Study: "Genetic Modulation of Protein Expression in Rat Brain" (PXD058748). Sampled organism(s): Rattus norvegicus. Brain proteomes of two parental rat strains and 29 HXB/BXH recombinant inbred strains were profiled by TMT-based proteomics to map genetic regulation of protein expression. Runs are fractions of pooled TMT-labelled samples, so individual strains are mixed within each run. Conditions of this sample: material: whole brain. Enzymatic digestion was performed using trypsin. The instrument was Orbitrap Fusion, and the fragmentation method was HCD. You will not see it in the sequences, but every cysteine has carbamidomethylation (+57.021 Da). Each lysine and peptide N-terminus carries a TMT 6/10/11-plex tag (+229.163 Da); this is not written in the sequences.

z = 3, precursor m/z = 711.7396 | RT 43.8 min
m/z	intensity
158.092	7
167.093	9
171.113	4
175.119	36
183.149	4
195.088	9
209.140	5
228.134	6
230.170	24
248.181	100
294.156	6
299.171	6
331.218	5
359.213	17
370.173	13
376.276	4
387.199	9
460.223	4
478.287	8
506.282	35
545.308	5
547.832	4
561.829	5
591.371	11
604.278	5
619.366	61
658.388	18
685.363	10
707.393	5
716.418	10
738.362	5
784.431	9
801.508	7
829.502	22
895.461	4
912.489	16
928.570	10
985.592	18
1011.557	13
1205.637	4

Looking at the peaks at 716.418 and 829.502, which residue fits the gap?
Measured gap 113.084 versus residue mass 113.084: a match to leucine or isoleucine (L/I).

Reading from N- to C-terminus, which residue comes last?
R, that is, arginine.

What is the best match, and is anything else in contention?
- EFLPIVGHVQVAQVPDR (0.99)

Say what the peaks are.
175.119 y1, 387.199 y3, 685.363 y6, 784.431 y7, 912.489 y8, 1011.557 y9, 1205.637 y11, 359.213 b1, 506.282 b2, 619.366 b3, 716.418 b4, 829.502 b5, 928.570 b6, 985.592 b7, 561.829 b8(2+), 158.092 y1-17, 370.173 y3-17, 895.461 y8-17, 331.218 a1, 478.287 a2, 591.371 a3, 801.508 a5, 167.093 internal-GH-28, 171.113 internal-VA, 195.088 internal-GH, 228.134 internal-VQ, 294.156 internal-VGH, 299.171 internal-QVA, 230.170 whole tag

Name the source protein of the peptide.
Putative hydroxypyruvate isomerase (Hyi, F1LZJ4), residues 203 to 219; it is shared, with other genes numbering 1.

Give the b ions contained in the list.
b1, b2, b3, b4, b5, b6, b7 and b8.

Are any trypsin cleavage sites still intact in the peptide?
Zero missed sites.

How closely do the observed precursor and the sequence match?
Error +1.2 ppm vs. calculated m/z 711.7388.